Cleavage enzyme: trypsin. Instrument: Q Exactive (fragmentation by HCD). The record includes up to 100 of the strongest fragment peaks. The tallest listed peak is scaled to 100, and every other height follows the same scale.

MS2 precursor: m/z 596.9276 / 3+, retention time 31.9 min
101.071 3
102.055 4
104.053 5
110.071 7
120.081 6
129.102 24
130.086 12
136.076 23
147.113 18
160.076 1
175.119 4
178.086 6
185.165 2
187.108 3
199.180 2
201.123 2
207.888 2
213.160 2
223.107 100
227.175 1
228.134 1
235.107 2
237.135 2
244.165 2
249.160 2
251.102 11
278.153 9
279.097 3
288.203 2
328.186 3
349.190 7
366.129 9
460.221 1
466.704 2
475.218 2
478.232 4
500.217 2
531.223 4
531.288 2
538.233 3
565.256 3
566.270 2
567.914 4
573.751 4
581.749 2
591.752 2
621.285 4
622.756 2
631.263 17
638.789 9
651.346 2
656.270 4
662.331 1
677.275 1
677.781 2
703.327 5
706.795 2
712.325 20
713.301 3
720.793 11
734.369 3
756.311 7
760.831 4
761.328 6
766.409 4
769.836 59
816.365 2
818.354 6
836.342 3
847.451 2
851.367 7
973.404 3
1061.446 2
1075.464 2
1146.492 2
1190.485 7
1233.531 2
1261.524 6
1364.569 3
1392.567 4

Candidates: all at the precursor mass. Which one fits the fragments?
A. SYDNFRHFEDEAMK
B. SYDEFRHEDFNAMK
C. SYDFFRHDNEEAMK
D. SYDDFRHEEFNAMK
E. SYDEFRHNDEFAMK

Choose C, SYDFFRHDNEEAMK. Matched b and y ions: 12 for A, 10 for B, 18 for C, 10 for D and 10 for E.

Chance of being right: 99%
Assigned peaks: y(1) 147.113, y(2) 278.153, y(3) 349.190, y(4) 478.232, y(7) 836.342, y(8) 973.404, y(9)++ 565.256, y(10)++ 638.789, y(11)++ 712.325, y(11)+++ 475.218, y(12)++ 769.836, y(13)++ 851.367, y(13)+++ 567.914, b(2) 251.102, b(3) 366.129, b(6) 816.365, b(9)++ 591.752, b(10)++ 656.270, b(11)++ 720.793, b(12)++ 756.311, y(1)-H2O 129.102, y(1)-NH3 130.086, y(4)-H2O 460.221, y(12)-H2O++ 760.831, y(12)-NH3++ 761.328, a(2) 223.107, YD internal 279.097, DFFR internal 566.270, imm(E) 102.055, imm(M) 104.053, imm(H) 110.071, imm(F) 120.081, imm(Y) 136.076